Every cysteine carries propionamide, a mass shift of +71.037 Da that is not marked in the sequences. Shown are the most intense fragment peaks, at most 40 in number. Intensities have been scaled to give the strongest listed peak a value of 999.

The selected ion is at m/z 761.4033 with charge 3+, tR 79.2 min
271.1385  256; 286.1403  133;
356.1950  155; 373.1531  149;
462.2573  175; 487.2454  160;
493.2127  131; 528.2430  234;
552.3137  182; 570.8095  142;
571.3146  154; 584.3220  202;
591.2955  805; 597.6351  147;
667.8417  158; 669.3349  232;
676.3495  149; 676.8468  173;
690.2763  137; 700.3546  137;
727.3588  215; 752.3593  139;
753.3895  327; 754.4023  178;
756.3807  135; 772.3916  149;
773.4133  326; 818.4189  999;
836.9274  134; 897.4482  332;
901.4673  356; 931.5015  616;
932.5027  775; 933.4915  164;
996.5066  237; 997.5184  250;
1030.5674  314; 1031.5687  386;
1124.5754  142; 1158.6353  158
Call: VAAQVDGGAQVQQVLNIECLR (90%)
Mass error: +1.4 ppm; Explained intensity: 48%; Cleavages seen: 8 of 20; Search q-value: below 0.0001; Neutral mass: 2281.188 Da; Order not fixed by the main ion series: V1-Q10, N16-I17, C19-R21
Peak annotations:
271.1385  256 = none; 286.1403  133 = none;
356.1950  155 = internal QVQ; 373.1531  149 = none;
462.2573  175 = y(3)+; 487.2454  160 = none;
493.2127  131 = none; 528.2430  234 = none;
552.3137  182 = none; 570.8095  142 = y(9)-H2O++;
571.3146  154 = y(9)-NH3++; 584.3220  202 = none;
591.2955  805 = y(4)+; 597.6351  147 = none;
667.8417  158 = none; 669.3349  232 = none;
676.3495  149 = none; 676.8468  173 = none;
690.2763  137 = none; 700.3546  137 = none;
727.3588  215 = none; 752.3593  139 = b(9)-NH3+;
753.3895  327 = none; 754.4023  178 = none;
756.3807  135 = none; 772.3916  149 = none;
773.4133  326 = none; 818.4189  999 = y(6)+;
836.9274  134 = none; 897.4482  332 = b(10)+;
901.4673  356 = none; 931.5015  616 = y(7)+;
932.5027  775 = none; 933.4915  164 = none;
996.5066  237 = b(11)+; 997.5184  250 = b(11)+ iso1;
1030.5674  314 = y(8)+; 1031.5687  386 = y(8)+ iso1;
1124.5754  142 = b(12)+; 1158.6353  158 = y(9)+

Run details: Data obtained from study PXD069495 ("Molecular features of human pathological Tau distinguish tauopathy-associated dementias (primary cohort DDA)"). Species: Homo sapiens. Sample details: material: cerebral cortex; clinical group: Alzheimer disease; extract: sarkosyl-insoluble fraction. Digestion of the proteins employed trypsin. Measurements were performed with timsTOF Pro as the instrument.